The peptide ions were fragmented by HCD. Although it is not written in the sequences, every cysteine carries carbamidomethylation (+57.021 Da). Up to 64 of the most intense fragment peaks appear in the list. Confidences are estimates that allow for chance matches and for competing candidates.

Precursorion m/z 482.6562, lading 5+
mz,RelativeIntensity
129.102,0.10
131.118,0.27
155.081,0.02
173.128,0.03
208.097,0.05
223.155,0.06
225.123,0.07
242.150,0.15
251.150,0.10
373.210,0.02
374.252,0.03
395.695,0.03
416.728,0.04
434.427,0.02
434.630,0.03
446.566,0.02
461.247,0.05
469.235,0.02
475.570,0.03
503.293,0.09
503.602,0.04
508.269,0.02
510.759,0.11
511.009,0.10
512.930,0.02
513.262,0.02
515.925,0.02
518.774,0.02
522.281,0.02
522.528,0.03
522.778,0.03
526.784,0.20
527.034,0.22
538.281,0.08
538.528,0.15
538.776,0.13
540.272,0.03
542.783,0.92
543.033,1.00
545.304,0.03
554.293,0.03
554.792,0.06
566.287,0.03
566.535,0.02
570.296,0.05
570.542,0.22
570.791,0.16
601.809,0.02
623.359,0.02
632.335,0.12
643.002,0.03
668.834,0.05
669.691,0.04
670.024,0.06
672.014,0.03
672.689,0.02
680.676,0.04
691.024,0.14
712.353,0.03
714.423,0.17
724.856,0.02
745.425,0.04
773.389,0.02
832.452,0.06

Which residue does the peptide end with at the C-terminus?
K, lysine.

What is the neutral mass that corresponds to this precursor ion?
2408.245 Da, found by subtracting 1.00728 from the m/z and multiplying the difference by 5.

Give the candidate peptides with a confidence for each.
{"LQPGSPRKPPM[Oxidation]DEKSLEEARK": "firm, 99%"}

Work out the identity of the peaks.
374.25 = y3, 503.29 = y4, 632.34 = y5, 745.43 = y6, 373.21 = y6(2+), 832.45 = y7, 416.73 = y7(2+), 545.30 = y9(2+), 724.86 = y12(2+), 773.39 = y13(2+), 515.93 = y13(3+), 643.00 = y16(3+), 672.01 = y17(3+), 691.02 = y18(3+), 434.43 = y19(5+), 242.15 = b2, 129.10 = y1-18, 225.12 = b2-17, 434.63 = y19(5+) iso1